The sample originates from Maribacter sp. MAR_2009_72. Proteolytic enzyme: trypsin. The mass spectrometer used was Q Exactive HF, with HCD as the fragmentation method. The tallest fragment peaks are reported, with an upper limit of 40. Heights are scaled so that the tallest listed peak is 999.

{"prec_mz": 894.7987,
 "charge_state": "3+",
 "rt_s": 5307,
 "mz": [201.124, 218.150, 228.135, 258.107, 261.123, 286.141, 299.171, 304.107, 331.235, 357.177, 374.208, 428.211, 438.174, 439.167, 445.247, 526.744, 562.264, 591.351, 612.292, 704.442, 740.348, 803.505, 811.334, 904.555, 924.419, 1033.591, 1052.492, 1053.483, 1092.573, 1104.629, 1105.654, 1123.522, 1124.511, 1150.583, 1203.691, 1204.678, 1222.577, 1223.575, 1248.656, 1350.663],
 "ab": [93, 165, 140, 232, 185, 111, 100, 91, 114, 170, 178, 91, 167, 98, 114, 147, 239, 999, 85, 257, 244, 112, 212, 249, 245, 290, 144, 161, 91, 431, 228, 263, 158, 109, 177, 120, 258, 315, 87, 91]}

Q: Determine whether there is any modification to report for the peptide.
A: No reportable modification.

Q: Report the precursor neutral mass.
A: The calculation (m/z − 1.00728) × 3 returns 2681.374 Da.

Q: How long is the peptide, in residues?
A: It has 24 residues.

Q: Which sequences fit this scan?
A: NGHEPEFIQAVQEVAETVIPYIAK
ID confidence: very strong, 99%
Other candidates: none found

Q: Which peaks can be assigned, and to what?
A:
218.150 y2
331.235 y3
591.351 y5
704.442 y6
803.505 y7
904.555 y8
1033.591 y9
1104.629 y10
1203.691 y11
438.174 b4
811.334 b7
924.419 b8
1052.492 b9
526.744 b9^2
1123.522 b10
562.264 b10^2
1222.577 b11
1350.663 b12
740.348 b13^2
201.124 y2-NH3
228.135 int VQ
258.107 int QE
261.123 int PY
299.171 int QAV
357.177 int VQE
374.208 int IPY
445.247 int PYIA
1223.575 b11 iso1

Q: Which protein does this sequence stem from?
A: Glutamate dehydrogenase (SAMN05192545_3652, A0ABY0UYU2, Maribacter dokdonensis), residues 16 to 39 (other genes whose proteins hold it: 1).